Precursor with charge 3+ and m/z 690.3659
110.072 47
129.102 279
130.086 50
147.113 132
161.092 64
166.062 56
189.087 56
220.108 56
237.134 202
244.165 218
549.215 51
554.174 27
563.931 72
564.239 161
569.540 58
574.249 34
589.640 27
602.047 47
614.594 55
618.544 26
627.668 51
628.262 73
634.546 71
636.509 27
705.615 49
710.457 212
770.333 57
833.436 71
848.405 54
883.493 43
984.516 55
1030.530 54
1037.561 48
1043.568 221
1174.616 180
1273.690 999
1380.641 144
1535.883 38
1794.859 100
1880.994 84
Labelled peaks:
147.113 → y1
833.436 → y7
1043.568 → y9
1535.883 → y13
883.493 → y15(2+)
1880.994 → y16
627.668 → y16(3+)
984.516 → y17(2+)
189.087 → b2
770.333 → b7
848.405 → b15(2+)
1794.859 → b16
129.102 → y1-H2O
130.086 → y1-NH3
161.092 → a2
110.072 → imm H
Possible peptides:
1. TSDTEHVKKPITNDEVKK (near certain)
Calculated monoisotopic mass: 2068.0800 Da; Precursor error: -2.0 ppm; Explained intensity: 32%

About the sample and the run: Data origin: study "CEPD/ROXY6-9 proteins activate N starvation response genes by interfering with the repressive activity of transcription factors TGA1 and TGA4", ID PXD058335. In terms of species, the sample is from Arabidopsis thaliana. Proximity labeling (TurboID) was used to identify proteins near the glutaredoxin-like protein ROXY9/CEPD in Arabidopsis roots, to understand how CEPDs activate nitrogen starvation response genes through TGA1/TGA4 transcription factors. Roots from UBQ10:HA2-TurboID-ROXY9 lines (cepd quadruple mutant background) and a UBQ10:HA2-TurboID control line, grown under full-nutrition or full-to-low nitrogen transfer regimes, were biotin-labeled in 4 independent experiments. Conditions of this sample: strain: Col-0; material: root; treatment: biotin 150 µM, 1 h; extract: streptavidin pull-down of biotinylated proteins. Digestion was done with trypsin. Instrument | Q Exactive HF. Multiply charged fragments may be listed at their singly charged m/z, since the data were charge-deconvoluted.